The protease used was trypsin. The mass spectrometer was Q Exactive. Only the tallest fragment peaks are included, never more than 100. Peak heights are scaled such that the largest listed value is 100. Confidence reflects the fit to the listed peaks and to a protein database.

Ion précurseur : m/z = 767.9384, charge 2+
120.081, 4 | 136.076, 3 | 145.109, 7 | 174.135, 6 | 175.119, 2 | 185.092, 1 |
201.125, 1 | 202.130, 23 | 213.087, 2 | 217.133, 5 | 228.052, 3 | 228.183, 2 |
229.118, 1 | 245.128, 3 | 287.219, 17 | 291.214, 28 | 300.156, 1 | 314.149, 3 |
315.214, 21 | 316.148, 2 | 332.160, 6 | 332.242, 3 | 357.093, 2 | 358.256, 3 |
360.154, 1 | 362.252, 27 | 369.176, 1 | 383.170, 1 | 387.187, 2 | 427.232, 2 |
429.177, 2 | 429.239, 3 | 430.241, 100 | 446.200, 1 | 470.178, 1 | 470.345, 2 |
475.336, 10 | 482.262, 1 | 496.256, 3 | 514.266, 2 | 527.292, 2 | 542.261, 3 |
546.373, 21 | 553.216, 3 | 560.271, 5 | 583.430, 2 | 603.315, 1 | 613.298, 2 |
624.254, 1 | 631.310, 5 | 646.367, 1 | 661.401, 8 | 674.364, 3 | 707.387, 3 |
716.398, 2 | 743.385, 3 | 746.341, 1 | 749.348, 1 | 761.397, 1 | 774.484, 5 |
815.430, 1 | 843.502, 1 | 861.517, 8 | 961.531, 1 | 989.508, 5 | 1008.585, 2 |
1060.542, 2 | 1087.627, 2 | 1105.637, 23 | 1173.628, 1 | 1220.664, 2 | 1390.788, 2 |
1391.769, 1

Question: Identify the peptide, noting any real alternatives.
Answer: (+144.10)-GIDPFSLDALAK(+144.10)
Conf.: very strong, 99%

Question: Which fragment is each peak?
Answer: 430.24 b3, 291.21 y1, 362.25 y2, 1105.64 y9, 202.13 b1, 546.37 y4, 315.21 b2, 287.22 a2, 475.34 y3, 661.40 y5, 861.52 y7, 145.11 tag ion, 174.14 a1, 332.16 int(PFS), 560.27 int(PFSLD), 989.51 b8, 631.31 int(PFSLDA), 774.48 y6, 217.13 int(PF-CO), 120.08 Imm-F, 314.15 int(PFS-H2O), 245.13 int(PF), 674.36 b5, 743.39 b6-H2O, 1008.59 y8, 1220.66 y10, 1060.54 b9, 1087.63 y9-H2O, 316.15 int(SLD), 387.19 int(SLDA), 527.29 b4, 213.09 int(DP), 646.37 a5, 761.40 b6, 1173.63 b10, 201.13 int(SL), 360.15 int(DPF), 229.12 int(ID), 185.09 int(DP-CO), 843.50 y7-H2O, 300.16 int(LDA)

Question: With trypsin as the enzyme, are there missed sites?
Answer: It has none.

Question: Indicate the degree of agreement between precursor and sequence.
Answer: Against the calculated m/z of 767.9396, the error is -1.6 ppm.